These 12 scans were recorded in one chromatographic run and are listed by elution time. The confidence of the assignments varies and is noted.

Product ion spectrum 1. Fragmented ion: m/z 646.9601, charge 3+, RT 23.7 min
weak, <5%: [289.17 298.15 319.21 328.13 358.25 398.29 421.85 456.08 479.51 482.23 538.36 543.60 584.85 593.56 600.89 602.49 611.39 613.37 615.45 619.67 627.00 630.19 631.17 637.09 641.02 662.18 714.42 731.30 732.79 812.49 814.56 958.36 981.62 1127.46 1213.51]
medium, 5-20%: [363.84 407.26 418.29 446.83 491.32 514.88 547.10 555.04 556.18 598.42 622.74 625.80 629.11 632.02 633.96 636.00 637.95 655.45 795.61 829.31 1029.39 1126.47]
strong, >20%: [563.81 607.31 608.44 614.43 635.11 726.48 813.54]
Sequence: (+229.16)-QPTVASPAES(+79.97)DEENR
Reliability: firm, 98%
Alternatives: none in contention
Annotated peaks: 289.17 = y2 +NR, 418.29 = y3 +E, 829.31 = y6 +S(+79.97)DE, 958.36 = y7 +E, 1029.39 = y8 +A, 1126.47 = y9 +P, 563.81 = y9^2+, 1213.51 = y10 +S, 607.31 = y10^2+, 358.25 = b1 +(+229.16)-Q, 655.45 = b4 +PTV, 726.48 = b5 +A, 363.84 = b5^2+, 813.54 = b6 +S, 407.26 = b6^2+, 981.62 = b8 +PA, 491.32 = b8^2+, 731.30 = y6-H3PO4, 514.88 = y9-H3PO4^2+, 633.96 = y11-H2O^2+, 538.36 = b3-H2O, 446.83 = b7-H2O^2+, 547.10 = b9-H2O^2+ or y4, 614.43 = parent-H3PO4^3+, 814.56 = b6 13C, 1127.46 = y9 13C

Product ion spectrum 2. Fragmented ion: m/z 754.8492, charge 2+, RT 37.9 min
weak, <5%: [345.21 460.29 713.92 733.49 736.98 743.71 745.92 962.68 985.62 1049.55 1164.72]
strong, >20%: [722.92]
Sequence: (+229.16)-DDGSSM(+15.99)SFYVR
Reliability: tentative, 60%
Alternatives: none in contention
Annotated peaks: 1049.55 = y9, 345.21 = b1 +(+229.16)-D, 460.29 = b2 +D, 745.92 = parent-H2O^2+

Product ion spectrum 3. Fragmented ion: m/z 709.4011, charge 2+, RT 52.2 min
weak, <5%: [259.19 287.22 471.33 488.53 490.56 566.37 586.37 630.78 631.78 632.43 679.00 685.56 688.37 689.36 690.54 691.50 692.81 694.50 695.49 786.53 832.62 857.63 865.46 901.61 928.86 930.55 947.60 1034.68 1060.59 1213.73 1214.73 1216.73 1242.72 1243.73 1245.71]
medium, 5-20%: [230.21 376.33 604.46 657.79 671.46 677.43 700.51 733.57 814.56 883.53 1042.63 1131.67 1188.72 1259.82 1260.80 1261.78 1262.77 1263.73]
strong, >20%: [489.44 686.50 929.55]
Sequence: (+229.16)-GPSS(+27.99)VEDIK(+229.16)
Reliability: good, 85%
Alternatives: (+229.16)-GPS(+27.99)SVEDIK(+229.16) [speculative, 5%]
Annotated peaks (best match): 376.33 = y1 +K(+229.16), 489.44 = y2 +I, 604.46 = y3 +D, 733.57 = y4 +E, 832.62 = y5 +V, 947.60 = y6 +S(+27.99), 1131.67 = y8 +PS, 287.22 = b1 +(+229.16)-G, 471.33 = b3 +PS, 586.37 = b4 +S(+27.99), 685.56 = b5 +V, 929.55 = b7 +ED, 1042.63 = b8 +I, 814.56 = b6 or y5-H2O, 700.51 = parent-H2O^2+, 490.56 = y2 13C

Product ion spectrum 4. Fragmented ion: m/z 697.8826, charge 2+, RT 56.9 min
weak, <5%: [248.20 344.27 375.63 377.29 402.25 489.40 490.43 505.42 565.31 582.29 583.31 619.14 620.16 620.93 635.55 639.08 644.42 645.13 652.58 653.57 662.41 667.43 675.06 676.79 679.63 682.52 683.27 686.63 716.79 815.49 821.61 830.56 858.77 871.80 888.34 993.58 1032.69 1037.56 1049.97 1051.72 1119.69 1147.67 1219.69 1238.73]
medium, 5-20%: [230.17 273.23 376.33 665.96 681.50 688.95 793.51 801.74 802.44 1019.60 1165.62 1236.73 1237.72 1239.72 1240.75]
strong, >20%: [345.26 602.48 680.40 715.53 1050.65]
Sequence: (+229.16)-N(+0.98)GYDLPEK(+229.16)
Reliability: firm, 99%
Alternatives: none in contention
Annotated peaks: 376.33 = y1 +K(+229.16), 505.42 = y2 +E, 602.48 = y3 +P, 715.53 = y4 +L, 830.56 = y5 +D, 993.58 = y6 +Y, 1050.65 = y7 +G, 345.26 = b1 +(+229.16)-N(+0.98), 565.31 = b3 +GY, 680.40 = b4 +D, 793.51 = b5 +L, 1019.60 = b7 +PE, 662.41 = b4-H2O, 688.95 = parent-H2O^2+, 377.29 = y1 13C, 681.50 = b4 13C, 1051.72 = y7 13C

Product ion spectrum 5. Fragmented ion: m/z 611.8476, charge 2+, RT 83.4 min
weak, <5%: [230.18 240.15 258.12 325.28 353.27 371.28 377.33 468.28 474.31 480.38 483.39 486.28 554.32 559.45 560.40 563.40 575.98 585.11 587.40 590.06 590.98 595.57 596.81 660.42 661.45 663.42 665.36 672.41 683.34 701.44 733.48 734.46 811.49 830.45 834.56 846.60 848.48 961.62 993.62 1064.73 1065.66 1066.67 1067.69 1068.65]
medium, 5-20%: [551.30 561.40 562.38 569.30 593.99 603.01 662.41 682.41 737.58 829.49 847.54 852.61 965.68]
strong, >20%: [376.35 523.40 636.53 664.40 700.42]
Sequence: EQIDTLFK(+229.16)
Reliability: firm, 99%
Alternatives: none in contention
Annotated peaks: 376.35 = y1 +K(+229.16), 523.40 = y2 +F, 636.53 = y3 +L, 737.58 = y4 +T, 852.61 = y5 +D, 965.68 = y6 +I, 258.12 = b2 +EQ, 371.28 = b3 +I, 486.28 = b4 +D, 587.40 = b5 +T, 700.42 = b6 +L, 847.54 = b7 +F, 240.15 = b2-H2O, 353.27 = b3-H2O, 468.28 = b4-H2O, 569.30 = b5-H2O, 682.41 = b6-H2O, 829.49 = b7-H2O, 559.45 = a5, 603.01 = parent-H2O^2+, 377.33 = y1 13C, 701.44 = b6 13C, 848.48 = b7 13C

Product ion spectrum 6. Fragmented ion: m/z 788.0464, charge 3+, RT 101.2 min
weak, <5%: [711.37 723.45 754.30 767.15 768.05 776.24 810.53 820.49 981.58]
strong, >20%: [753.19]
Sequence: (+229.16)-VMNM(+15.99)EESNN(+0.98)GSLSAEFK(+229.16)
Reliability: speculative, 25%
Alternatives: (+229.16)-VM(+15.99)NMEESNN(+0.98)GSLSAEFK(+229.16) [speculative, 25%]
Annotated peaks (best match): 768.05 = b12-H2O^2+

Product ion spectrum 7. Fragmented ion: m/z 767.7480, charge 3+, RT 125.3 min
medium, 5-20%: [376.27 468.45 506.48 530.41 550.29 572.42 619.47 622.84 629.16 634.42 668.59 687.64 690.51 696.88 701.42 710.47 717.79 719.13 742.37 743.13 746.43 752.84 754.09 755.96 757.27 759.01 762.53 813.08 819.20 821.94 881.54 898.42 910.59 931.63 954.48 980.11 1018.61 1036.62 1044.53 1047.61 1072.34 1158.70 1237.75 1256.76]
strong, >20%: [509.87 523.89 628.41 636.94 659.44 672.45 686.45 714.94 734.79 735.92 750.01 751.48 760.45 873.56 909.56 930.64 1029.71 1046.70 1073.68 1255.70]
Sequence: (+229.16)-LYGAQFHPEVGLTEN(-17.03)GK(+229.16)
Reliability: fair, 75%
Alternatives: none in contention
Annotated peaks: 376.27 = y1 +K(+229.16), 530.41 = y3 +N(-17.03)G, 659.44 = y4 +E, 760.45 = y5 +T, 873.56 = y6 +L, 930.64 = y7 +G, 1029.71 = y8 +V, 1158.70 = y9 +E, 1255.70 = y10 +P, 628.41 = y10^2+, 696.88 = y11^2+ +H, 898.42 = y15^2+, 980.11 = y16^2+ +Y, 634.42 = b4, 762.53 = b5 +Q, 909.56 = b6 +F, 1046.70 = b7 +H, 523.89 = b7^2+, 572.42 = b8^2+ +P, 636.94 = b9^2+ +E, 686.45 = b10^2+ +V, 714.94 = b11^2+ +G, 821.94 = b13^2+ +LT, 1237.75 = y10-H2O, 813.08 = b13-H2O^2+, 881.54 = a6, 1018.61 = a7, 506.48 = b2 or y8-H2O^2+, 910.59 = b6 13C, 931.63 = y7 13C, 1047.61 = b7 13C, 1256.76 = y10 13C

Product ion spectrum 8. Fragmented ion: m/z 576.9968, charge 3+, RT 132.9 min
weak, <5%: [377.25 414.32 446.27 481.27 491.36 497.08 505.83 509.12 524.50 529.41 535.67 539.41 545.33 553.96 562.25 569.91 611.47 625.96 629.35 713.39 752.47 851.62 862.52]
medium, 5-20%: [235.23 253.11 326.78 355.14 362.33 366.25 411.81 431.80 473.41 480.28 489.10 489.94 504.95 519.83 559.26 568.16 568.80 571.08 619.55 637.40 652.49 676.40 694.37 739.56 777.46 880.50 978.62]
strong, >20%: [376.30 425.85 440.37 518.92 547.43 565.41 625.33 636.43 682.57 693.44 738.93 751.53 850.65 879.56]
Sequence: (+229.16)-HTIAVVWGGVNIPH
Reliability: firm, 99%
Alternatives: none in contention
Annotated peaks: 253.11 = y2 +PH, 366.25 = y3 +I, 480.28 = y4 +N, 636.43 = y6 +GV, 693.44 = y7 +G, 879.56 = y8 +W, 978.62 = y9 +V, 489.94 = y9^2+, 539.41 = y10^2+ +V, 652.49 = b4, 326.78 = b4^2+, 751.53 = b5 +V, 376.30 = b5^2+, 850.65 = b6 +V, 425.85 = b6^2+, 518.92 = b7^2+ +W, 547.43 = b8^2+ +G, 625.33 = b10^2+ +GV, 682.57 = b11^2+ +N, 738.93 = b12^2+ +I, 676.40 = y7-NH3, 862.52 = y8-NH3, 440.37 = a2 or y8^2+, 481.27 = y4 13C, 637.40 = y6 13C, 694.37 = y7 13C, 752.47 = b5 13C, 851.62 = b6 13C, 880.50 = y8 13C

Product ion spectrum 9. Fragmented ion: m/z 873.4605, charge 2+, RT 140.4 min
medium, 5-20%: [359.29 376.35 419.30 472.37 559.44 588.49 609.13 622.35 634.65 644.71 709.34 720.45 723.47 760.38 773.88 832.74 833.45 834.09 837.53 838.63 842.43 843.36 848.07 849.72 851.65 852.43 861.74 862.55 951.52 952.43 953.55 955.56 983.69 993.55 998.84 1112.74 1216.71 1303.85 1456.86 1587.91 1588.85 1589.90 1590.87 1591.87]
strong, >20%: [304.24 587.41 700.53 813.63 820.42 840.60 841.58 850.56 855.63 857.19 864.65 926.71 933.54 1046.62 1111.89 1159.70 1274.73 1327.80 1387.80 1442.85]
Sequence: (+229.16)-EIDLLLGQTDDT(+27.99)R
Reliability: good, 90%
Alternatives: none in contention
Annotated peaks: 304.24 = y2 +T(+27.99)R, 419.30 = y3 +D, 820.42 = y7, 933.54 = y8 +L, 1046.62 = y9 +L, 1159.70 = y10 +L, 1274.73 = y11 +D, 1387.80 = y12 +I, 359.29 = b1 +(+229.16)-E, 472.37 = b2 +I, 587.41 = b3 +D, 700.53 = b4 +L, 813.63 = b5 +L, 926.71 = b6 +L, 983.69 = b7 +G, 1111.89 = b8 +Q, 1327.80 = b10 +TD, 1442.85 = b11 +D, 559.44 = a3, 864.65 = parent-H2O^2+, 588.49 = b3 13C, 1112.74 = b8 13C

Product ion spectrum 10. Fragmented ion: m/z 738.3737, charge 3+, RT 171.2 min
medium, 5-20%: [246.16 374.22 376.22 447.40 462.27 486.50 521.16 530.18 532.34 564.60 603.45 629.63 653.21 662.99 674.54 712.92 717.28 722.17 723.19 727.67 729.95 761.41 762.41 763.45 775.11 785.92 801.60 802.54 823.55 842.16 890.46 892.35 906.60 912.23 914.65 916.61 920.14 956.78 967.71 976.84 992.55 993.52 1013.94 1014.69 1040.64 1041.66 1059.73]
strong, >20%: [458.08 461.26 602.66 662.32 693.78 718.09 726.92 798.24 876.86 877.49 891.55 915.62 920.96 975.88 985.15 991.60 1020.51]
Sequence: unknown

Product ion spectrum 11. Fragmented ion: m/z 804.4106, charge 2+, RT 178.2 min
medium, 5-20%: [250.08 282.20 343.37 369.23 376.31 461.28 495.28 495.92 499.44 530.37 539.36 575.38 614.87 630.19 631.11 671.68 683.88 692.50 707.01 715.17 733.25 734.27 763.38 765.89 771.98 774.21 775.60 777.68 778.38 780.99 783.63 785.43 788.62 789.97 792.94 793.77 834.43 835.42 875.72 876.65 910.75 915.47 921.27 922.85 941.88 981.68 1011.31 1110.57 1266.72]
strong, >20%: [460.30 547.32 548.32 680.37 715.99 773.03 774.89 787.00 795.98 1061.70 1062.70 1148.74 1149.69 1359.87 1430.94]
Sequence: (+229.16)-IGVGAM(+15.99)TWSPLAC(+57.02)
Reliability: firm, 99%
Alternatives: none in contention
Annotated peaks: 250.08 = y2 +AC(+57.02), 460.30 = y4 +PL, 547.32 = y5 +S, 834.43 = y7 +TW, 343.37 = b1 +(+229.16)-I, 499.44 = b3 +GV, 875.72 = b7, 1061.70 = b8 +W, 1148.74 = b9 +S, 530.37 = y5-NH3, 461.28 = y4 13C

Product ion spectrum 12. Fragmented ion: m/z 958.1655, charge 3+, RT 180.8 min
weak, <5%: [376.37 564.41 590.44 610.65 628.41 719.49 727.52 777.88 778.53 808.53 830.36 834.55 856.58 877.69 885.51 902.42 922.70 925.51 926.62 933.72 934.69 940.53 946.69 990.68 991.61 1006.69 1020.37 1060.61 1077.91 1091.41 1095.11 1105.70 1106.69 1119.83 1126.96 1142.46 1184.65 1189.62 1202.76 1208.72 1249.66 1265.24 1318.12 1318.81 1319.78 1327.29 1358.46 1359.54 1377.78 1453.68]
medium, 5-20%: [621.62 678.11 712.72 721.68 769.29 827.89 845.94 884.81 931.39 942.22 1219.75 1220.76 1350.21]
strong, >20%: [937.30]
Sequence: (+229.16)-SQYAHYFDLSLVNN(+0.98)GVDETLK(+229.16)
Reliability: good, 90%
Alternatives: (+229.16)-SQYAHYFDLSLVN(+0.98)NGVDETLK(+229.16) [speculative, 5%]
Annotated peaks (best match): 376.37 = y1 +K(+229.16), 719.49 = y4 +ETL, 834.55 = y5 +D, 933.72 = y6 +V, 990.68 = y7 +G, 1105.70 = y8 +N(+0.98), 1219.75 = y9 +N, 1318.81 = y10 +V, 621.62 = b8^2+, 678.11 = b9^2+ +L, 721.68 = b10^2+ +S, 827.89 = b12^2+ +LV, 884.81 = b13^2+ +N, 942.22 = b14^2+ +N(+0.98), 712.72 = b10-H2O^2+, 769.29 = b11-H2O^2+ or b11-NH3^2+, 934.69 = y6 13C, 991.61 = y7 13C, 1106.69 = y8 13C, 1220.76 = y9 13C, 1319.78 = y10 13C

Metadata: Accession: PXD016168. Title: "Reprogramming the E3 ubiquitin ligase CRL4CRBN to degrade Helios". Organism: Homo sapiens. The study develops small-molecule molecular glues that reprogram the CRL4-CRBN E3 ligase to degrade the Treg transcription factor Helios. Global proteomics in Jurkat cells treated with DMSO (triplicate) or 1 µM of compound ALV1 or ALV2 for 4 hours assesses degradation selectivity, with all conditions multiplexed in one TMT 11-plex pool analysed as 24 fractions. Experimental condition: run type: fraction series; strain: Jurkat; material: cells; health: T-cell acute lymphoblastic leukemia cell line; time: 4 hours; tmt channels: vehicle (DMSO) x3, ALV1 1 µM, ALV2 1 µM; fraction: 17. Proteins were proteolysed with trypsin. Precursors were fragmented using CID; instrument: Orbitrap Fusion Lumos. The fragment scans are low resolution (about ±0.5 m/z).